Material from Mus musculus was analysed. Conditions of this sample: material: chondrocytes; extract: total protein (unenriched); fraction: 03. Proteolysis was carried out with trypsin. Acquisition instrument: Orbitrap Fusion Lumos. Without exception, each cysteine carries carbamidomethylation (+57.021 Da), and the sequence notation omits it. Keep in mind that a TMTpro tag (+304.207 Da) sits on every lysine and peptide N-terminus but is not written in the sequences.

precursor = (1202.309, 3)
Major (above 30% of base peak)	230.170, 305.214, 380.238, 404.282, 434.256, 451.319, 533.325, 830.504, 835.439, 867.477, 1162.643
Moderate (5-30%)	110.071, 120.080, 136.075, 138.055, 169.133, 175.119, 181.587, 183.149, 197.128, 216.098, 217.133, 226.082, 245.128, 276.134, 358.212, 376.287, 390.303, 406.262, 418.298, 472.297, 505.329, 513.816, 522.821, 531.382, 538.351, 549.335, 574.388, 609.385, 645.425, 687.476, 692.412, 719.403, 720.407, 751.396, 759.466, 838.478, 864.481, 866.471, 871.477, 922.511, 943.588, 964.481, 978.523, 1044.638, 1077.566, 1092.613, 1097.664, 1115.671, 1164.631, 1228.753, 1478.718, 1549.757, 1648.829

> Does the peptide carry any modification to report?
No modification to report.

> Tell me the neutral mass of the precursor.
A neutral mass of 3603.905 Da follows from (m/z − 1.00728) × 3.

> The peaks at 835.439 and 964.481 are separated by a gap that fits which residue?
Gap of 129.042 observed, consistent with residue mass 129.043 for glutamate (E).

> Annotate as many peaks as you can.
175.119 → y1 +R
835.439 → y7
964.481 → y8 +E
1077.566 → y9 +L
1478.718 → y13
1549.757 → y14 +A
1648.829 → y15 +V
418.298 → b1 +L
531.382 → b2 +I
645.425 → b3 +N
759.466 → b4 +N
830.504 → b5 +A
943.588 → b6 +I
1044.638 → b7 +T
1115.671 → b8 +A
1228.753 → b9 +L
1097.664 → b8-H2O
390.303 → a1
120.080 → imm. F
305.214 → tag ion

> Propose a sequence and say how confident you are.
LINNAITALLSQEGDVVASNAELESQFQAVR, probability 99%

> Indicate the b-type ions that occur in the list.
b1, b2, b3, b4, b5, b6, b7, b8 and b9.

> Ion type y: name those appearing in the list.
y1, y7, y8, y9, y13, y14 and y15.